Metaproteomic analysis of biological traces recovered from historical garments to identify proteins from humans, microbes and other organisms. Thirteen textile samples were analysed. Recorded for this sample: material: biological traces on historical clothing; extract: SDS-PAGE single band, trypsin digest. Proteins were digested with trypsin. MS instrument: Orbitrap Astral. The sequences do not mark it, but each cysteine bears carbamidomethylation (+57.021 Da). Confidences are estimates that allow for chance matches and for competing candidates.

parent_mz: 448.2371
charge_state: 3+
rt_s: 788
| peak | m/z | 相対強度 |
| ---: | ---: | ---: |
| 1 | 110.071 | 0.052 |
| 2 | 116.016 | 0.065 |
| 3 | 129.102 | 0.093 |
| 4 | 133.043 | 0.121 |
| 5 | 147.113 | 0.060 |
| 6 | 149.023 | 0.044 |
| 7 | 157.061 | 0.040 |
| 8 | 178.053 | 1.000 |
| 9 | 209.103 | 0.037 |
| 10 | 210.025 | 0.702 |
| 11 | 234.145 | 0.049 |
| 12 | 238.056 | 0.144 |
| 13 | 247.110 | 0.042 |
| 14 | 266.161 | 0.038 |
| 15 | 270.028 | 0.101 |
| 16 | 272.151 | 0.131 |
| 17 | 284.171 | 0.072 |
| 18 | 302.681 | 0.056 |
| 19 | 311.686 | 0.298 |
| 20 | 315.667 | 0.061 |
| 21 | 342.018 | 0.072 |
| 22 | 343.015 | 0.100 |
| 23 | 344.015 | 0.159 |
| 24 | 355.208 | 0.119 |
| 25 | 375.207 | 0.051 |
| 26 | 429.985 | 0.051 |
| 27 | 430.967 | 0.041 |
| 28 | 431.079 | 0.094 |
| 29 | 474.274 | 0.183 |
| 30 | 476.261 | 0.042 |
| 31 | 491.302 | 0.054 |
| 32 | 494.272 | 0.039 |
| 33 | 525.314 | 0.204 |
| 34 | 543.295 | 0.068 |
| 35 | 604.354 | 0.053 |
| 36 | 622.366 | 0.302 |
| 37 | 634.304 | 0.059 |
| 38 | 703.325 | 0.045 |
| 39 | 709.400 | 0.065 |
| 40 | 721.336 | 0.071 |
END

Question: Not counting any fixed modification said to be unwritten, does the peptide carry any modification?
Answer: Yes. Modification(s): oxidation on M3.

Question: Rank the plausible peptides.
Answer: KVM(ox)VCSPGLAHK
Match confidence: 0.99

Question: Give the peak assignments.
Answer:
| m/z | ion |
|---|---|
| 110.071 | immonium H |
| 129.102 | y1-H2O |
| 133.043 | immonium C(cam) |
| 147.113 | y1 |
| 266.161 | y2-H2O |
| 284.171 | y2 |
| 311.686 | y6²⁺ |
| 355.208 | y3 |
| 375.207 | b3 |
| 474.274 | b4 |
| 476.261 | int PGLAH |
| 525.314 | y5 |
| 622.366 | y6 |
| 634.304 | b5 |
| 703.325 | b6-H2O |
| 709.400 | y7 |
| 721.336 | b6 |

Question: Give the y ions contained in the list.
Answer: y1, y2, y3, y5, y6 and y7.

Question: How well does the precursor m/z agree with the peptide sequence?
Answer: The error is -0.2 ppm, given a calculated m/z of 448.2372.